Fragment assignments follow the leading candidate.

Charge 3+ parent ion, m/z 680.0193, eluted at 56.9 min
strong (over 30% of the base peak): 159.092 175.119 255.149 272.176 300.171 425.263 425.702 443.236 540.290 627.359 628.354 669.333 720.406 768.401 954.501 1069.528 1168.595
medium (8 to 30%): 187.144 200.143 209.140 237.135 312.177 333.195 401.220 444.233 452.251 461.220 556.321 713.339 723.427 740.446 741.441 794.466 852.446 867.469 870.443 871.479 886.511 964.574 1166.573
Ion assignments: {"W immonium": 159.09, "y1": 175.12, "a2": 272.18, "b2": 300.17, "y2": 312.18, "b3": 401.22, "y3": 425.26, "y4": 540.29, "y5": 669.33, "y6": 768.40, "b7-H2O": 852.45, "y7": 867.47, "b7": 870.44, "y8": 954.50, "y9": 1069.53, "y10": 1168.60}
Plausible peptides: {"WLTINNQVDSVVEDIHR": "99%"}
Formula: C89H140N26O29
Calculated mass: 2037.0280 Da
Error: +4.0 ppm
Bond coverage: 12 of 16
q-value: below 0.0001
Protein's organism: Photorhabdus laumondii
Probably co-isolated: IHGLAEVMQGEMIALPGNR, charge 3, m/z 679.35; its peaks: y4 443.24, y5 556.32, y6 627.36, b7 720.41, y7 740.45, y8 871.48

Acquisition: Species: Photorhabdus laumondii. The peptides come from proteins digested with trypsin. MS used: Q Exactive.